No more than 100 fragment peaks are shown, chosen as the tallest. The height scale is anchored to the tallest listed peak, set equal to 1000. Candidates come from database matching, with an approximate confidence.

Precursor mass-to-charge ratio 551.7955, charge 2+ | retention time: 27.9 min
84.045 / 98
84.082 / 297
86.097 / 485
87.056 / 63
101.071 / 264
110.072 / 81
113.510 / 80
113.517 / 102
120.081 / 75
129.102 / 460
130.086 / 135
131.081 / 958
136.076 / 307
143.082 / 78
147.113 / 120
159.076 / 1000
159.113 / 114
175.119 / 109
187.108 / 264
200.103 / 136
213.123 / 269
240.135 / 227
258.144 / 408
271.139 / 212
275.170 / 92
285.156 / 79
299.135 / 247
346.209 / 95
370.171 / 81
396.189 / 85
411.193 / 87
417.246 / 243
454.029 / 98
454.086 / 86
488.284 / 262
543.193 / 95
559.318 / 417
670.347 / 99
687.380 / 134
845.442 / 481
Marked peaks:
immonium Q-17: 84.05
immonium K-17: 84.08
immonium Q: 101.07
y1-18: 129.10
y1-17: 130.09
a2: 131.08
int. AA: 143.08
y1: 147.11
b2: 159.08
int. VS-28: 159.11
int. VS: 187.11
int. AQ: 200.10
b3-18: 240.14
b3: 258.14
int. AQA: 271.14
y2: 275.17
int. AAAA: 285.16
y3: 346.21
y4: 417.25
y5: 488.28
y6: 559.32
y7-17: 670.35
y7: 687.38
y9: 845.44
Top candidate: SAVSAQAAAAQK (prob. 0.99)
Modified residues: none; Elemental formula: C45H79N15O17; Cleavages seen: 9 of 11; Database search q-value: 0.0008; Species: Homo sapiens; Peptide ends: one end was not made by the enzyme; Residues the ladder does not order: S1-A2, S4-A5

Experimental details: Sample source (organism): Homo sapiens. The sample: strain: Flp-In T-REx HEK293; material: cell lysate; genotype: stable expression of EGFP-CALCOCO1; treatment: bait: EGFP-CALCOCO1; extract: GFP immunoprecipitate. The protease here was trypsin. Tandem mass spectra were obtained on Q Exactive by means of HCD fragmentation.